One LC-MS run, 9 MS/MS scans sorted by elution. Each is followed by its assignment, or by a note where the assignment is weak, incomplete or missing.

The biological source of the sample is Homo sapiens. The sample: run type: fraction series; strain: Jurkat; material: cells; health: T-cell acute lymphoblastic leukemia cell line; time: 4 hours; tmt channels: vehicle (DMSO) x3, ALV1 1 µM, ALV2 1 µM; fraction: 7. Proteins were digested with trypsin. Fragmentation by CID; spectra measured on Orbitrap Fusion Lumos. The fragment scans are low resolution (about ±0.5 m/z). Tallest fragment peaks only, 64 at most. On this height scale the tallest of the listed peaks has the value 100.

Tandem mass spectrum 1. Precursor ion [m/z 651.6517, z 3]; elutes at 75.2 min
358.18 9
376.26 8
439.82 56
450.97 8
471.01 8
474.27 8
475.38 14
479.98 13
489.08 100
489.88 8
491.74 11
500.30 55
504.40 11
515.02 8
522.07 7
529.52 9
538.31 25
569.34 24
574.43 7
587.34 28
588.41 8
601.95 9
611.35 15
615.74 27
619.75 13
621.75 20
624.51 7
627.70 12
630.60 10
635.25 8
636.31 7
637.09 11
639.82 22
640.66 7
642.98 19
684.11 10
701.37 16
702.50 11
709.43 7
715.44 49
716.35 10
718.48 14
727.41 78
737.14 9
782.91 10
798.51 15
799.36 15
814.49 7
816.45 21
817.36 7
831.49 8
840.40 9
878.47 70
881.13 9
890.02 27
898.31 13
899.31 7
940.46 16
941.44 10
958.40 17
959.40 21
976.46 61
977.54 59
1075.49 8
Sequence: (+229.16)-PM(+15.99)LQYVC(+57.02)DNSPEVR
Match confidence: confident
PTMs: a TMT 6/10/11-plex tag on the N-terminus, oxidation on M2 and carbamidomethylation on C7 | Theoretical neutral mass: 1951.9335 Da | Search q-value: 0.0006 | Source protein: Importin-5 (IPO5, O00410) | Neutral mass: 1951.933 Da | Residues the ladder does not order: P1-M2, L3-Q4, N9-S10, P11-E12
Fragment annotation:
358.18 9 ?
376.26 8 ?
439.82 56 b5++
450.97 8 ?
471.01 8 ?
474.27 8 b2+
475.38 14 ?
479.98 13 ?
489.08 100 y8++
489.88 8 ?
491.74 11 ?
500.30 55 y4+
504.40 11 ?
515.02 8 ?
522.07 7 ?
529.52 9 ?
538.31 25 y9++
569.34 24 ?
574.43 7 ?
587.34 28 y5+ or b3+
588.41 8 ?
601.95 9 ?
611.35 15 ?
615.74 27 ?
619.75 13 y10++
621.75 20 ?
624.51 7 ?
627.70 12 ?
630.60 10 ?
635.25 8 ?
636.31 7 ?
637.09 11 ?
639.82 22 ?
640.66 7 ?
642.98 19 ?
684.11 10 y11++ or b9++
701.37 16 y6+
702.50 11 ?
709.43 7 ?
715.44 49 b4+
716.35 10 b4+ isotope
718.48 14 b10-H2O++
727.41 78 b10++
737.14 9 ?
782.91 10 ?
798.51 15 ?
799.36 15 ?
814.49 7 ?
816.45 21 y7+
817.36 7 y7+ isotope
831.49 8 b12-H2O++
840.40 9 b12++
878.47 70 b5+
881.13 9 b13-H2O++
890.02 27 b13++
898.31 13 ?
899.31 7 ?
940.46 16 ?
941.44 10 ?
958.40 17 ?
959.40 21 ?
976.46 61 y8+
977.54 59 ?
1075.49 8 y9+

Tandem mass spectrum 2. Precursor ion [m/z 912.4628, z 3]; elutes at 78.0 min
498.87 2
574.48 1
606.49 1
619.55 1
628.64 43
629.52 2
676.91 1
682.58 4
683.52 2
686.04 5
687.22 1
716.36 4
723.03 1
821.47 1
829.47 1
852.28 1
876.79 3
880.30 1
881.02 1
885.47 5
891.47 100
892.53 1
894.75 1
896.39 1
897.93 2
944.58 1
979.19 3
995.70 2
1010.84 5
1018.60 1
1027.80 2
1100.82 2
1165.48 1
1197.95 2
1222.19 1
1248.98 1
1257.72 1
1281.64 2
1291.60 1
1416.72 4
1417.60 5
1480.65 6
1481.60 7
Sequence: (+229.16)-LEEDIN(+0.98)SSM(+15.99)TNSTAASRPPVTLR
Match confidence: tentative
Could also be: (+229.16)-LEEDINSSM(+15.99)TN(+0.98)STAASRPPVTLR [doubtful]
Source protein: Poly(rC)-binding protein 1 (PCBP1, Q15365) | Neutral mass: 2734.367 Da
Fragment annotation (best match):
498.87 2 ?
574.48 1 ?
606.49 1 ?
619.55 1 ?
628.64 43 y12++
629.52 2 ?
676.91 1 ?
682.58 4 y6+
683.52 2 y6+ isotope
686.04 5 ?
687.22 1 ?
716.36 4 b4+
723.03 1 ?
821.47 1 ?
829.47 1 ?
852.28 1 ?
876.79 3 ?
880.30 1 ?
881.02 1 ?
885.47 5 ?
891.47 100 ?
892.53 1 ?
894.75 1 ?
896.39 1 ?
897.93 2 ?
944.58 1 ?
979.19 3 ?
995.70 2 ?
1010.84 5 y19++
1018.60 1 ?
1027.80 2 ?
1100.82 2 ?
1165.48 1 ?
1197.95 2 ?
1222.19 1 ?
1248.98 1 ?
1257.72 1 ?
1281.64 2 ?
1291.60 1 ?
1416.72 4 ?
1417.60 5 ?
1480.65 6 b11+
1481.60 7 b11+ isotope

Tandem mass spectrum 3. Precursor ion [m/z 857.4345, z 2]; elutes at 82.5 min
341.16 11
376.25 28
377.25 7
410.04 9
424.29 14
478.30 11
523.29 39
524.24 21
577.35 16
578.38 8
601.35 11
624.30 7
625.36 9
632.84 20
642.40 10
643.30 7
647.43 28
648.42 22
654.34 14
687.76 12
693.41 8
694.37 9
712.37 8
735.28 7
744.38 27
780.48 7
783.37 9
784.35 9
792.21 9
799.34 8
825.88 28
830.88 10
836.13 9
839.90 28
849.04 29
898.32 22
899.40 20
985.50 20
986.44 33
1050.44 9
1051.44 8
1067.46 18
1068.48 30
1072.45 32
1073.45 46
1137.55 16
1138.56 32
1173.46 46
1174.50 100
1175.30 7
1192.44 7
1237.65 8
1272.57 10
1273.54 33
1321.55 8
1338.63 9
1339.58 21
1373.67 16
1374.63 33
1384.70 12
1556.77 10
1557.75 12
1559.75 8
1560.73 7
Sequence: NLLTVTSSDEMM(+15.99)K(+229.16)
Match confidence: fairly confident
Could also be: NLLTVTSSDEM(+15.99)MK(+229.16) [doubtful]
PTMs: oxidation on M12 and a TMT 6/10/11-plex tag on K13 | Theoretical neutral mass: 1712.8528 Da | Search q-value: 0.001 | Source protein: DNA-dependent protein kinase catalytic subunit (PRKDC, P78527) | Neutral mass: 1712.854 Da | Residues the ladder does not order: N1-L3
Fragment annotation (best match):
341.16 11 b3+
376.25 28 y1+
377.25 7 y1+ isotope
410.04 9 ?
424.29 14 b4-H2O+
478.30 11 ?
523.29 39 y2+
524.24 21 ?
577.35 16 ?
578.38 8 ?
601.35 11 ?
624.30 7 b6-H2O+
625.36 9 b6-NH3+
632.84 20 ?
642.40 10 b6+
643.30 7 ?
647.43 28 ?
648.42 22 ?
654.34 14 y3+
687.76 12 y10++
693.41 8 ?
694.37 9 ?
712.37 8 b7-NH3+
735.28 7 ?
744.38 27 ?
780.48 7 ?
783.37 9 y4+
784.35 9 ?
792.21 9 ?
799.34 8 b8-NH3+
825.88 28 ?
830.88 10 ?
836.13 9 ?
839.90 28 ?
849.04 29 ?
898.32 22 y5+
899.40 20 ?
985.50 20 y6+
986.44 33 ?
1050.44 9 ?
1051.44 8 ?
1067.46 18 ?
1068.48 30 ?
1072.45 32 y7+
1073.45 46 ?
1137.55 16 ?
1138.56 32 ?
1173.46 46 y8+
1174.50 100 b11-NH3+
1175.30 7 ?
1192.44 7 ?
1237.65 8 ?
1272.57 10 y9+
1273.54 33 ?
1321.55 8 b12-NH3+
1338.63 9 b12+
1339.58 21 ?
1373.67 16 y10+
1374.63 33 ?
1384.70 12 ?
1556.77 10 ?
1557.75 12 ?
1559.75 8 ?
1560.73 7 ?

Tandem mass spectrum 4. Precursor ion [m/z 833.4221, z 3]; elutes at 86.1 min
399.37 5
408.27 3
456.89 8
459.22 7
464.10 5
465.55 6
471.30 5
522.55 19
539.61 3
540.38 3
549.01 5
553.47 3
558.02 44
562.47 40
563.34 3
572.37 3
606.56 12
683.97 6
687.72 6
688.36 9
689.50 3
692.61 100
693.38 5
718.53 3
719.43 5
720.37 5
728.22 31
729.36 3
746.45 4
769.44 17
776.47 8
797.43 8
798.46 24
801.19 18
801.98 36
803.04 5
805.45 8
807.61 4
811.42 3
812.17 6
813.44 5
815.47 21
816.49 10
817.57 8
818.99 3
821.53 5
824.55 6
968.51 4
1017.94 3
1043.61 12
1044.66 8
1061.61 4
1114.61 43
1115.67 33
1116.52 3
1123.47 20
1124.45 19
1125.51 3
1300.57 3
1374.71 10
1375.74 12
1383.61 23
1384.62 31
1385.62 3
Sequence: (+229.16)-QLSSTSPLAPYPTSQM(+15.99)VSSDR via the M+1 peak
Match confidence: fairly confident
PTMs: a TMT 6/10/11-plex tag on the N-terminus and oxidation on M16 | Theoretical neutral mass: 2496.2369 Da | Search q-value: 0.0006 | Source protein: CREB-regulated transcription coactivator 3 (CRTC3, Q6UUV7) | Neutral mass: 2497.244 Da (M+1 peak) | Residues the ladder does not order: Q1-L2, S3-T5, S6-L8, P12-V17, S18-R21
Fragment annotation:
399.37 5 ?
408.27 3 ?
456.89 8 ?
459.22 7 ?
464.10 5 y4+
465.55 6 ?
471.30 5 b2+
522.55 19 b8++
539.61 3 ?
540.38 3 b3-H2O+
549.01 5 ?
553.47 3 ?
558.02 44 b9++
562.47 40 y10++
563.34 3 ?
572.37 3 ?
606.56 12 b10++
683.97 6 ?
687.72 6 ?
688.36 9 b11++
689.50 3 ?
692.61 100 y12++
693.38 5 ?
718.53 3 ?
719.43 5 ?
720.37 5 ?
728.22 31 y13++
729.36 3 ?
746.45 4 b5+
769.44 17 ?
776.47 8 ?
797.43 8 ?
798.46 24 ?
801.19 18 ?
801.98 36 ?
803.04 5 ?
805.45 8 a6+
807.61 4 ?
811.42 3 ?
812.17 6 ?
813.44 5 ?
815.47 21 b6-H2O+
816.49 10 b6-H2O+ isotope
817.57 8 ?
818.99 3 ?
821.53 5 ?
824.55 6 ?
968.51 4 ?
1017.94 3 ?
1043.61 12 b8+
1044.66 8 b8+ isotope
1061.61 4 ?
1114.61 43 b9+
1115.67 33 b9+ isotope
1116.52 3 ?
1123.47 20 y10+
1124.45 19 ?
1125.51 3 ?
1300.57 3 ?
1374.71 10 b11+
1375.74 12 ?
1383.61 23 y12+
1384.62 31 ?
1385.62 3 ?

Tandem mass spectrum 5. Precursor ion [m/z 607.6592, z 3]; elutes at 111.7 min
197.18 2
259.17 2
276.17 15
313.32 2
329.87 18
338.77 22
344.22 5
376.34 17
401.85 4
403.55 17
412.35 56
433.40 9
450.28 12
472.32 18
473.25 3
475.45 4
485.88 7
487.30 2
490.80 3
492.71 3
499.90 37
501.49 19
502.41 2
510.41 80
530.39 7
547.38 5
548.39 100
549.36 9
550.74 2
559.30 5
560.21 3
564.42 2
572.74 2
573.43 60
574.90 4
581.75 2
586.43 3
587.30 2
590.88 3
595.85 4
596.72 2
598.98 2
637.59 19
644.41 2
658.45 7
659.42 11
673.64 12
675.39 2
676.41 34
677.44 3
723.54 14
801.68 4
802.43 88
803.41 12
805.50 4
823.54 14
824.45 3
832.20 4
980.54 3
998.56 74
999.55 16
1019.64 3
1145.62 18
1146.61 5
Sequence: (+229.16)-EQWEPVFQN(+0.98)GK(+229.16)
Match confidence: fairly confident
PTMs: a TMT 6/10/11-plex tag on the N-terminus, deamidation on N9 and a TMT 6/10/11-plex tag on K11 | Theoretical neutral mass: 1819.9510 Da | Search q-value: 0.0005 | Source protein: Protein FRG1 (FRG1, Q14331) | Neutral mass: 1819.956 Da | Residues the ladder does not order: E1-Q2
Fragment annotation:
197.18 2 ?
259.17 2 ?
276.17 15 ?
313.32 2 ?
329.87 18 ?
338.77 22 y4++
344.22 5 ?
376.34 17 y1+
401.85 4 ?
403.55 17 ?
412.35 56 y5++
433.40 9 y2+
450.28 12 b5++
472.32 18 ?
473.25 3 ?
475.45 4 ?
485.88 7 ?
487.30 2 b2+
490.80 3 b6-H2O++
492.71 3 ?
499.90 37 b6++
501.49 19 ?
502.41 2 ?
510.41 80 y7++
530.39 7 y3-H2O+
547.38 5 ?
548.39 100 y3+
549.36 9 y3+ isotope
550.74 2 ?
559.30 5 ?
560.21 3 ?
564.42 2 ?
572.74 2 ?
573.43 60 b7++
574.90 4 y8++
581.75 2 ?
586.43 3 ?
587.30 2 ?
590.88 3 ?
595.85 4 ?
596.72 2 ?
598.98 2 ?
637.59 19 b8++
644.41 2 ?
658.45 7 y4-H2O+
659.42 11 ?
673.64 12 ?
675.39 2 ?
676.41 34 y4+
677.44 3 y4+ isotope
723.54 14 b10++
801.68 4 ?
802.43 88 b4+
803.41 12 b4+ isotope
805.50 4 ?
823.54 14 y5+
824.45 3 y5+ isotope
832.20 4 ?
980.54 3 b6-H2O+
998.56 74 b6+
999.55 16 b6+ isotope
1019.64 3 y7+
1145.62 18 b7+
1146.61 5 b7+ isotope

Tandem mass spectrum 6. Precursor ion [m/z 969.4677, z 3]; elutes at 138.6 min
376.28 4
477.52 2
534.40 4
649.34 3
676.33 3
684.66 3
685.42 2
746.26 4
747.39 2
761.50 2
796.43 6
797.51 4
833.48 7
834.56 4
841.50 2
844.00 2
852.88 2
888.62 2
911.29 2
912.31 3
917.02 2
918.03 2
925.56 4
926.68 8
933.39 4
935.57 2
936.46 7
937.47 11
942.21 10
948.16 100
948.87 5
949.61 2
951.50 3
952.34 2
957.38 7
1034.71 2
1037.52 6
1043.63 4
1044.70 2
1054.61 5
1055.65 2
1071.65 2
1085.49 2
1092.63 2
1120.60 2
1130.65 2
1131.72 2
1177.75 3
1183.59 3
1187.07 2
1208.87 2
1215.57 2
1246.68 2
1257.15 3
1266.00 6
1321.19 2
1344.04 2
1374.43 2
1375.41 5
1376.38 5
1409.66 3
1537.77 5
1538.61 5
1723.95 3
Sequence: (+229.16)-LQQFSPLSDYEGQEEEM(+15.99)N(+0.98)GTK(+229.16) via the M+1 peak
Match confidence: leaning
Neutral mass: 2905.381 Da (M+1 peak)
Fragment annotation:
376.28 4 y1+
477.52 2 ?
534.40 4 y3+
649.34 3 y4+
676.33 3 ?
684.66 3 ?
685.42 2 ?
746.26 4 ?
747.39 2 ?
761.50 2 ?
796.43 6 y5+
797.51 4 ?
833.48 7 b5+
834.56 4 b5+ isotope
841.50 2 ?
844.00 2 ?
852.88 2 ?
888.62 2 y13++
911.29 2 ?
912.31 3 ?
917.02 2 ?
918.03 2 ?
925.56 4 y6+
926.68 8 b14++
933.39 4 ?
935.57 2 ?
936.46 7 ?
937.47 11 ?
942.21 10 ?
948.16 100 ?
948.87 5 ?
949.61 2 ?
951.50 3 ?
952.34 2 ?
957.38 7 ?
1034.71 2 ?
1037.52 6 ?
1043.63 4 b7+
1044.70 2 b7+ isotope
1054.61 5 y7+
1055.65 2 ?
1071.65 2 ?
1085.49 2 ?
1092.63 2 ?
1120.60 2 ?
1130.65 2 b8+
1131.72 2 ?
1177.75 3 ?
1183.59 3 y8+
1187.07 2 ?
1208.87 2 ?
1215.57 2 ?
1246.68 2 ?
1257.15 3 ?
1266.00 6 ?
1321.19 2 ?
1344.04 2 ?
1374.43 2 ?
1375.41 5 ?
1376.38 5 ?
1409.66 3 ?
1537.77 5 b11+
1538.61 5 b11+ isotope
1723.95 3 ?

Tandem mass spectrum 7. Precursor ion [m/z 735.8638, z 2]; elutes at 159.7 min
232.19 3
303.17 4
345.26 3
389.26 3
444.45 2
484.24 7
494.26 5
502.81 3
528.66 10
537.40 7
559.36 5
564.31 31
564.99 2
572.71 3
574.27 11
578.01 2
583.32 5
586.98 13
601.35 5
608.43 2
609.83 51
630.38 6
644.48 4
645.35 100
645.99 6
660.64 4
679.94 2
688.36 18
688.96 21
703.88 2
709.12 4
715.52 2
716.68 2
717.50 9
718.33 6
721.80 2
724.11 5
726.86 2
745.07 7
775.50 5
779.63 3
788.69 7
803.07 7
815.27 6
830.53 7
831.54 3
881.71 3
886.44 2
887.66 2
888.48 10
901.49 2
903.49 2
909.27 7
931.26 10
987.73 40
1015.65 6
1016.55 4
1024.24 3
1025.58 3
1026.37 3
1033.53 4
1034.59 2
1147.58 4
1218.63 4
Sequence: (+229.16)-IEGDMIVC(+57.02)AAY
Match confidence: fairly confident
PTMs: a TMT 6/10/11-plex tag on the N-terminus and carbamidomethylation on C8 | Theoretical neutral mass: 1469.7097 Da | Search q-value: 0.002 | Source protein: Large ribosomal subunit protein uL18 (RPL5, P46777) | Neutral mass: 1469.713 Da | Residues the ladder does not order: I1-D4, A10-Y11
Fragment annotation:
232.19 3 ?
303.17 4 ?
345.26 3 ?
389.26 3 ?
444.45 2 a2+
484.24 7 y4+
494.26 5 ?
502.81 3 ?
528.66 10 ?
537.40 7 ?
559.36 5 ?
564.31 31 ?
564.99 2 ?
572.71 3 ?
574.27 11 ?
578.01 2 ?
583.32 5 y5+
586.98 13 ?
601.35 5 ?
608.43 2 ?
609.83 51 ?
630.38 6 ?
644.48 4 b4+
645.35 100 ?
645.99 6 ?
660.64 4 ?
679.94 2 ?
688.36 18 ?
688.96 21 ?
703.88 2 ?
709.12 4 ?
715.52 2 ?
716.68 2 ?
717.50 9 ?
718.33 6 ?
721.80 2 ?
724.11 5 ?
726.86 2 ?
745.07 7 ?
775.50 5 b5+
779.63 3 ?
788.69 7 ?
803.07 7 ?
815.27 6 ?
830.53 7 ?
831.54 3 ?
881.71 3 ?
886.44 2 ?
887.66 2 ?
888.48 10 b6+
901.49 2 ?
903.49 2 ?
909.27 7 ?
931.26 10 ?
987.73 40 b7+
1015.65 6 ?
1016.55 4 ?
1024.24 3 ?
1025.58 3 ?
1026.37 3 ?
1033.53 4 ?
1034.59 2 ?
1147.58 4 b8+
1218.63 4 b9+

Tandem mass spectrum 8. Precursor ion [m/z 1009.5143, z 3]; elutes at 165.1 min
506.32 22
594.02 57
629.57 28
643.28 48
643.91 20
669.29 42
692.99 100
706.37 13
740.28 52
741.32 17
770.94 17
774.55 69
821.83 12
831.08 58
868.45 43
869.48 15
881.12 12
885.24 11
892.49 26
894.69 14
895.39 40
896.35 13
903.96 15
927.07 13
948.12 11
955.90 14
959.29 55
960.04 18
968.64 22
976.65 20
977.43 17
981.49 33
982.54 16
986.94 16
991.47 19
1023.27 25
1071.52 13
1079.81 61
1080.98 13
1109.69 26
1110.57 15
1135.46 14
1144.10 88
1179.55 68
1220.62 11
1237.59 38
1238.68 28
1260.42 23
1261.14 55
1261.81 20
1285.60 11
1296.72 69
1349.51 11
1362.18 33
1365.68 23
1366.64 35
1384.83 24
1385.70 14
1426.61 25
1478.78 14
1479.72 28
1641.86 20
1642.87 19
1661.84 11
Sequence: (+229.16)-ISSTSHTQDVVYLQ(+0.98)QQLQAYAMER
Match confidence: leaning
Could also be: (+229.16)-ISSTSHTQDVVYLQQ(+0.98)QLQAYAMER [doubtful]; (+229.16)-ISSTSHTQDVVYLQQQ(+0.98)LQAYAMER [doubtful]
Source protein: Thyroid receptor-interacting protein 11 (TRIP11, Q15643) | Neutral mass: 3025.521 Da
Fragment annotation (best match):
506.32 22 y4+
594.02 57 b9++
629.57 28 ?
643.28 48 b10++
643.91 20 ?
669.29 42 y5+
692.99 100 b11++
706.37 13 ?
740.28 52 y6+ or y12++
741.32 17 ?
770.94 17 ?
774.55 69 b12++
821.83 12 ?
831.08 58 b13++
868.45 43 y7+
869.48 15 y7+ isotope
881.12 12 ?
885.24 11 ?
892.49 26 ?
894.69 14 ?
895.39 40 b14++ or y23+++
896.35 13 ?
903.96 15 ?
927.07 13 ?
948.12 11 ?
955.90 14 ?
959.29 55 b15++
960.04 18 ?
968.64 22 ?
976.65 20 ?
977.43 17 ?
981.49 33 y8+
982.54 16 y8+ isotope
986.94 16 ?
991.47 19 ?
1023.27 25 ?
1071.52 13 b8+
1079.81 61 b17++
1080.98 13 ?
1109.69 26 ?
1110.57 15 ?
1135.46 14 ?
1144.10 88 b18++
1179.55 68 b19++
1220.62 11 y10-NH3+
1237.59 38 y10+
1238.68 28 y10+ isotope
1260.42 23 ?
1261.14 55 b20++
1261.81 20 ?
1285.60 11 b10+
1296.72 69 b21++
1349.51 11 ?
1362.18 33 b22++
1365.68 23 ?
1366.64 35 y11+
1384.83 24 b11+
1385.70 14 b11+ isotope
1426.61 25 b23++
1478.78 14 ?
1479.72 28 y12+
1641.86 20 ?
1642.87 19 ?
1661.84 11 ?

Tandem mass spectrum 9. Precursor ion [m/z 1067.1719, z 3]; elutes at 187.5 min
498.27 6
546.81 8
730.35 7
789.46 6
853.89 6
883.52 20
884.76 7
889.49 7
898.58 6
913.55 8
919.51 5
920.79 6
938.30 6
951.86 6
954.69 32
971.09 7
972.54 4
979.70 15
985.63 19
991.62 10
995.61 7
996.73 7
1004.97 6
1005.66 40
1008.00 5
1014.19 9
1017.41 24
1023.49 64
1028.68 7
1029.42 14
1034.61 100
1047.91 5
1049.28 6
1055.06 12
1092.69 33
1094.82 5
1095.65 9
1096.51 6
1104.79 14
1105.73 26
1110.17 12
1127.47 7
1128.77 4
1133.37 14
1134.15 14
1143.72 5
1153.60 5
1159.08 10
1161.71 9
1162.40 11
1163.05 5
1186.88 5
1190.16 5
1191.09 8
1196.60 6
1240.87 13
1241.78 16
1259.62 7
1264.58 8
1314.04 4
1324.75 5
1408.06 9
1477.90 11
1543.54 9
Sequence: (+229.16)-FDIYDPFHPTDEAYS(+79.97)PPPAPEQK(+229.16)
Match confidence: confident
PTMs: a TMT 6/10/11-plex tag on the N-terminus, phosphorylation on S15 and a TMT 6/10/11-plex tag on K23 | Theoretical neutral mass: 3198.4993 Da | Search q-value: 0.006 | Source protein: Splicing factor, arginine/serine-rich 19 (SCAF1, Q9H7N4) | Neutral mass: 3198.494 Da | Residues the ladder does not order: F1-D5, P6-F7, P9-D11, P18-A19, P20-K23
Fragment annotation:
498.27 6 y7++
546.81 8 y8++
730.35 7 y4+
789.46 6 b11++
853.89 6 b12++
883.52 20 b5+
884.76 7 ?
889.49 7 b13++
898.58 6 y6+
913.55 8 ?
919.51 5 y15-H3PO4++
920.79 6 ?
938.30 6 ?
951.86 6 ?
954.69 32 ?
971.09 7 b14++
972.54 4 ?
979.70 15 ?
985.63 19 ?
991.62 10 ?
995.61 7 y7+
996.73 7 ?
1004.97 6 ?
1005.66 40 b15-H3PO4++
1008.00 5 ?
1014.19 9 ?
1017.41 24 ?
1023.49 64 ?
1028.68 7 ?
1029.42 14 ?
1034.61 100 precursor-H3PO4+++
1047.91 5 ?
1049.28 6 ?
1055.06 12 ?
1092.69 33 y8+
1094.82 5 ?
1095.65 9 ?
1096.51 6 ?
1104.79 14 ?
1105.73 26 ?
1110.17 12 y18-H3PO4++
1127.47 7 b7+
1128.77 4 ?
1133.37 14 ?
1134.15 14 ?
1143.72 5 ?
1153.60 5 ?
1159.08 10 y18++
1161.71 9 y9-H3PO4+
1162.40 11 ?
1163.05 5 ?
1186.88 5 b19-H3PO4++
1190.16 5 ?
1191.09 8 ?
1196.60 6 ?
1240.87 13 ?
1241.78 16 ?
1259.62 7 y9+
1264.58 8 b8+
1314.04 4 ?
1324.75 5 y10-H3PO4+
1408.06 9 ?
1477.90 11 ?
1543.54 9 ?